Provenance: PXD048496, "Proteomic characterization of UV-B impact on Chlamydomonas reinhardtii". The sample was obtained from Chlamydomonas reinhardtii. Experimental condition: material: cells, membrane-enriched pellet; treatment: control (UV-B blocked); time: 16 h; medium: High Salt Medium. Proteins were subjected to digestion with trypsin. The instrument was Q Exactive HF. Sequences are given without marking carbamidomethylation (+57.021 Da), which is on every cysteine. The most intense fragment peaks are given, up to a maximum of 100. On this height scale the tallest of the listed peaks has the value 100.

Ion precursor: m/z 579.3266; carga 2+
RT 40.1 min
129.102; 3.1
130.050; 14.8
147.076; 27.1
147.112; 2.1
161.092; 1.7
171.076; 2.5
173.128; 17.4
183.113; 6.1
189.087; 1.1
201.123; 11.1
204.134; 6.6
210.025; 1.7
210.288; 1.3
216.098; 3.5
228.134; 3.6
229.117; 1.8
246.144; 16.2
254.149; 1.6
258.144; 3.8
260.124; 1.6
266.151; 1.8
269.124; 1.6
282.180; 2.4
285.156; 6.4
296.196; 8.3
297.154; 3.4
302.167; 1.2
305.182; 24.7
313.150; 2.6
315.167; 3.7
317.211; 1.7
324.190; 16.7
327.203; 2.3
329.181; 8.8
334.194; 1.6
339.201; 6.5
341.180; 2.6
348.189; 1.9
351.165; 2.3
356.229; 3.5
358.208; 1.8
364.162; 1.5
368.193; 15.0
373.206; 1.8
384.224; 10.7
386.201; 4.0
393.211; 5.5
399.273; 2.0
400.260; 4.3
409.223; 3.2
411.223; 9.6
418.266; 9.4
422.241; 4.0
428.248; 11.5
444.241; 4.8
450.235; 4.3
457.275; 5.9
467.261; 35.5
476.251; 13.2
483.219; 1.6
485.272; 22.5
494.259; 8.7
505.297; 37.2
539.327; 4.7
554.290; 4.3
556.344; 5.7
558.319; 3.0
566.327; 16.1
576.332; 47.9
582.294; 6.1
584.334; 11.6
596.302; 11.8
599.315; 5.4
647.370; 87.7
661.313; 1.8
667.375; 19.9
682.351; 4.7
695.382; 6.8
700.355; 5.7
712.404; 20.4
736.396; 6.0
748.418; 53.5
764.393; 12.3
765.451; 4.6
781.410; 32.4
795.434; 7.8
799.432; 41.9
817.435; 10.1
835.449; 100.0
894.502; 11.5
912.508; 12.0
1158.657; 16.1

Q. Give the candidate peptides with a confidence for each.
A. TVGAGVVTNIVQ
P(correct): 90%

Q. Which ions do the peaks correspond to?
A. 130.050 y1-NH3, 147.076 y1, 173.128 a2, 183.113 b2-H2O, 201.123 b2, 228.134 y2-H2O, 229.117 y2-NH3, 246.144 y2, 258.144 b3, 285.156 internal VGAG, 297.154 internal VTN-H2O, 315.167 internal VTN, 327.203 internal NIV, 329.181 b4, 358.208 a5, 368.193 b5-H2O, 386.201 b5, 428.248 internal VTNI, 457.275 a6, 467.261 b6-H2O, 485.272 b6, 556.344 a7, 566.327 b7-H2O, 584.334 b7, 667.375 b8-H2O, 799.432 b9, 894.502 b10-H2O, 912.508 b10

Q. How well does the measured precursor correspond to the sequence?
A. m/z calculated: 579.3299. Resulting error: -5.6 ppm.

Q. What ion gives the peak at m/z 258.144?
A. The peak at m/z 258.144 is the ion b3, which here means the first 3 residues (TVG), charge 1+.